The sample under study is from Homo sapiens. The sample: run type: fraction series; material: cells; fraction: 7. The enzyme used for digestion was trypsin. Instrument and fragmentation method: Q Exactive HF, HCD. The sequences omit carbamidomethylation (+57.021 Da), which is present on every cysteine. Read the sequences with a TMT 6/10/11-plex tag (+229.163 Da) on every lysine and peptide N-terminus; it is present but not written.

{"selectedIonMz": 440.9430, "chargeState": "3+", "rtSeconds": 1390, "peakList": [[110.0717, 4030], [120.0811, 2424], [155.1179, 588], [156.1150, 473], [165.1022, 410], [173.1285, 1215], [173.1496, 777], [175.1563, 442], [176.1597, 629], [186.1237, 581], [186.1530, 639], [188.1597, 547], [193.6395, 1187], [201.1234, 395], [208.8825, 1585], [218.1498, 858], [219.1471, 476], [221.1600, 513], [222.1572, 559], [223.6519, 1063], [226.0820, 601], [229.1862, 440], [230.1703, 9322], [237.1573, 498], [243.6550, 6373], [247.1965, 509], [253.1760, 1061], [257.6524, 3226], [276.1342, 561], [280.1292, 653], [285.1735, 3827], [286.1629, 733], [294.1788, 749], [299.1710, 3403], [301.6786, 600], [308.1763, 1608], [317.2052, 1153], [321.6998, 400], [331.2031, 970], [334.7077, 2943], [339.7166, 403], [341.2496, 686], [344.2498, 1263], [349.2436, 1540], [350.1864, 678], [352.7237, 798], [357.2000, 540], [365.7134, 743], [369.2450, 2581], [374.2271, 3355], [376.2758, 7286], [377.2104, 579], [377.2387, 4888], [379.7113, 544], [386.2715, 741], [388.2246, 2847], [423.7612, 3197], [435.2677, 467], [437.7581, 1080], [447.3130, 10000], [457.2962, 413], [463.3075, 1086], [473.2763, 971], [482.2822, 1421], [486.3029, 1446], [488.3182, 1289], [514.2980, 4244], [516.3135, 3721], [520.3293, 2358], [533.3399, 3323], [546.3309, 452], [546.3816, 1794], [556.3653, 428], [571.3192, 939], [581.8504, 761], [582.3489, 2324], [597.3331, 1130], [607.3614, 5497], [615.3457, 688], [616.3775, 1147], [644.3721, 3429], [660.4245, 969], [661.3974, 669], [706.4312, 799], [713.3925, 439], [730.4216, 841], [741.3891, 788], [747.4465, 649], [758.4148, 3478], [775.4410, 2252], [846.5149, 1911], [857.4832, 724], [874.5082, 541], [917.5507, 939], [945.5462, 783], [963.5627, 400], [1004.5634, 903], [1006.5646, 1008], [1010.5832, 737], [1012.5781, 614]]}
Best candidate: RFQNVAK
Confidence: firm
Runners-up: -
Modified residues: only the fixed ones
Molecular formula: C54[13C]8H103N15[15N]2O14
Monoisotopic mass: 1319.8079 Da
Backbone bonds with an ion: 6 of 6
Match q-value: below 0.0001
Neutral mass: 1319.807 Da
Peak identities:
447.3130	y2
230.1703	tag ion
376.2758	y1
516.3135	b2-NH3
758.4148	b4-NH3
644.3721	b3-NH3
533.3399	b2
388.2246	b4 2+
120.0811	F immonium
775.4410	b4
846.5149	a5
546.3816	y3
193.6395	b1 2+
437.7581	b5 2+
473.2763	b6 2+
331.2031	b3 2+
660.4245	y4
917.5507	a6
945.5462	b6
386.2715	b1
857.4832	b5-NH3
661.3974	b3
747.4465	a4
379.7113	b4-NH3 2+
874.5082	b5
435.2677	prec-NH3 3+
Probable co-eluting peptide: FHTVSGSK, 3+, precursor 440.93. Ions: y2 463.3075, b2 514.2980, y3 520.3293, y4 607.3614, b3 615.3457, y5 706.4312